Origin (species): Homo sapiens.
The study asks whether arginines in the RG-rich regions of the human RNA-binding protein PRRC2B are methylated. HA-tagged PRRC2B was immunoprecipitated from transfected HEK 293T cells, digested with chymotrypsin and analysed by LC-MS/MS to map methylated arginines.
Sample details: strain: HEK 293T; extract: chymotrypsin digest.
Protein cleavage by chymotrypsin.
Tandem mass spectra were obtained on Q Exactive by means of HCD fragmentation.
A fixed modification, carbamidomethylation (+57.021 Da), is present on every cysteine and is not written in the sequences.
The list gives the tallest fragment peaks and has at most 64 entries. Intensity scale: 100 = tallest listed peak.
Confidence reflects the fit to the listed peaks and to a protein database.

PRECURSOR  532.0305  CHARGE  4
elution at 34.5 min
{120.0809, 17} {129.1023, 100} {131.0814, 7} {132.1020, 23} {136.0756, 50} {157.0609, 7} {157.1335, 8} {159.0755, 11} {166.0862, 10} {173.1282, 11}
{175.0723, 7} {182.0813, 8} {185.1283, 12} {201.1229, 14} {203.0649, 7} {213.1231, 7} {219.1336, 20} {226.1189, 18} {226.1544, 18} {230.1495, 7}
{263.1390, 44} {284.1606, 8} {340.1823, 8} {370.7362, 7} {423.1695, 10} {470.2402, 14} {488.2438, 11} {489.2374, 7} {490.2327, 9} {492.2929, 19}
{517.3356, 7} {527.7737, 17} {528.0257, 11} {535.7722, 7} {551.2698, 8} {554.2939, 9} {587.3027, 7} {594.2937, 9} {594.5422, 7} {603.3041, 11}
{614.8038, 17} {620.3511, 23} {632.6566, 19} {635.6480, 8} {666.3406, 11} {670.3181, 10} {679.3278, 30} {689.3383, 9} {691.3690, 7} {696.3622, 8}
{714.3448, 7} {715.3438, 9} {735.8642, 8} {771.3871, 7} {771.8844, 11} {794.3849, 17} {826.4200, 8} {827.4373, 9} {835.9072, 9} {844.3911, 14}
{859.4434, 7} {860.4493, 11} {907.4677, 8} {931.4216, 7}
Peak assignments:
* 166.0862 = y1 +F
* 263.1390 = y2 +P
* 423.1695 = y3 +C
* 551.2698 = y4 +K
* 340.1823 = y5++ +K
* 794.3849 = y6 +D
* 907.4677 = y7 +I
* 535.7722 = y8++ +Y
* 614.8038 = y10++ +GT
* 679.3278 = y11++ +E
* 735.8642 = y12++ +I
* 771.3871 = y13++ +A
* 835.9072 = y14++ +E
* 632.6566 = y16+++ +PK
* 666.3406 = y17+++ +T
* 230.1495 = b2 +KT
* 219.1336 = b6+++
* 670.3181 = y11-H2O++
* 213.1231 = b2-NH3
* 284.1606 = b5-NH3++
* 527.7737 = p-NH3++++
* 131.0814 = internal-GT-CO
* 157.1335 = internal-AI-CO
* 159.0755 = internal-GT
* 185.1283 = internal-AI
* 226.1544 = internal-PK
* 120.0809 = immonium F
* 136.0756 = immonium Y
* 528.0257 = p-NH3++++ iso1
* 771.8844 = y13++ iso1
Proposed peptide: KTPKEAIEGTYIDKKCPF
Est. probability: 99%
Chemical formula: C96H153N23O29S
Theoretical neutral mass: 2124.0925 Da
Explained intensity: 49%
Backbone bonds with an ion: 15 of 17
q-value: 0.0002
Organism: Homo sapiens
Observed mass: 2124.093 Da